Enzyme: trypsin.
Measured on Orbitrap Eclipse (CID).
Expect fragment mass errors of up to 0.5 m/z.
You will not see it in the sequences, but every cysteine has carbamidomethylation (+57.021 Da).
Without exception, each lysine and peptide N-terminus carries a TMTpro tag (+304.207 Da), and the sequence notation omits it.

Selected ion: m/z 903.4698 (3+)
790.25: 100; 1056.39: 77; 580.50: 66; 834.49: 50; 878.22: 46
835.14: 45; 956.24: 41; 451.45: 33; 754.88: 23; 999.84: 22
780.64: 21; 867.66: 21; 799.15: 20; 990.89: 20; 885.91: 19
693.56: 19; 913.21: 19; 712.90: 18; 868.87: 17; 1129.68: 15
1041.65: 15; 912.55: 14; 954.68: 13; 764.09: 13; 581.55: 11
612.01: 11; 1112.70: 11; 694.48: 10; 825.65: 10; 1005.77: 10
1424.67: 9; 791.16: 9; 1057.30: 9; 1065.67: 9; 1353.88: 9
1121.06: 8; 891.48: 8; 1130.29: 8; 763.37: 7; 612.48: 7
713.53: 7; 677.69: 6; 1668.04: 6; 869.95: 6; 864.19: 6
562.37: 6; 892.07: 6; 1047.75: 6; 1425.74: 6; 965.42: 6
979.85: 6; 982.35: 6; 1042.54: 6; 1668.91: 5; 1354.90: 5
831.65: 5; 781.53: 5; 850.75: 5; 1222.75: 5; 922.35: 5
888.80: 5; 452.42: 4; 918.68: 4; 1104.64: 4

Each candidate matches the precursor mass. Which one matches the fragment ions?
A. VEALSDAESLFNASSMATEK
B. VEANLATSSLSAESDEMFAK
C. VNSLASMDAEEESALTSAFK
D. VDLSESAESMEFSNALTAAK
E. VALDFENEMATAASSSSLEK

E, VALDFENEMATAASSSSLEK.

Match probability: 99%
Fragment ions:
y1: 451.45
y1 iso1: 452.42
y2: 580.50
y2 iso1: 581.55
b8^2: 612.01
y3: 693.56
y3 iso1: 694.48
b10^2: 712.90
y4: 780.64
y4 iso1: 781.53
b12-H2O^2: 790.25
b12^2: 799.15
b13-H2O^2: 825.65
b13^2: 834.49
y5: 867.66
b14^2: 878.22
b15-H2O^2: 912.55
y6: 954.68
b16-H2O^2: 956.24
b6: 979.85
b17-H2O^2: 999.84
y7: 1041.65
y7 iso1: 1042.54
b18-H2O^2: 1056.39
y8: 1112.70
b19^2: 1129.68
b8: 1222.75
b9: 1353.88
b9 iso1: 1354.90
b13: 1668.04
b13 iso1: 1668.91